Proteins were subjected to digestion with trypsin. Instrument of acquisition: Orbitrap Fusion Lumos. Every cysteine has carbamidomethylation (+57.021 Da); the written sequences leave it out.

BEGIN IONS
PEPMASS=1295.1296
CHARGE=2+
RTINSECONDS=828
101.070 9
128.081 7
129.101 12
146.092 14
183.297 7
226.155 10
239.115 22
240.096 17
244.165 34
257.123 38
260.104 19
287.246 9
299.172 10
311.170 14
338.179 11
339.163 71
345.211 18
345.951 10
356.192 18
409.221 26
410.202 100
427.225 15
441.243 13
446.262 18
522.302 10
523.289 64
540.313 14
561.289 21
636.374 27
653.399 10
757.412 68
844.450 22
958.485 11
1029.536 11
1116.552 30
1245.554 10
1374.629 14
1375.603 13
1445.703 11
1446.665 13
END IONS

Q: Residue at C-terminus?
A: Residue: lysine (K).

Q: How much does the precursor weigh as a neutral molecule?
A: 2588.245 Da. Working: subtract the proton mass 1.00728 from the m/z, then multiply by 2.

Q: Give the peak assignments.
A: {"a_1": 101.070, "y_1-H2O": 129.101, "y_2-H2O": 226.155, "b_2-H2O": 239.115, "b_2-NH3": 240.096, "y_2": 244.165, "b_2": 257.123, "int MQ": 260.104, "int QVA": 299.172, "b_3-H2O": 338.179, "b_3-NH3": 339.163, "y_3": 345.211, "b_3": 356.192, "b_4-H2O": 409.221, "b_4-NH3": 410.202, "b_4": 427.225, "y_4": 446.262, "b_5-H2O": 522.302, "b_5-NH3": 523.289, "b_5": 540.313, "y_5": 561.289, "b_6-NH3": 636.374, "b_6": 653.399, "y_7": 757.412, "y_8": 844.450, "y_9": 958.485, "y_10": 1029.536, "y_11": 1116.552, "y_13": 1374.629, "y_14": 1445.703}

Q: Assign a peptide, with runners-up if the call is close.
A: QQVALLMQMTAEESANSPVDTTPK - 99%

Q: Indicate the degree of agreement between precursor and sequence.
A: Taking 1295.1304 as the calculated m/z, the error equals -0.6 ppm.

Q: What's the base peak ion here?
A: m/z: 410.202 | Ion: b_4-NH3 | Description: the first 4 residues (QQVA), charge 1+ after loss of ammonia

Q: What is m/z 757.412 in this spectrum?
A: The identity of the m/z 757.412 peak is y_7: the last 7 residues (PVDTTPK), charge 1+.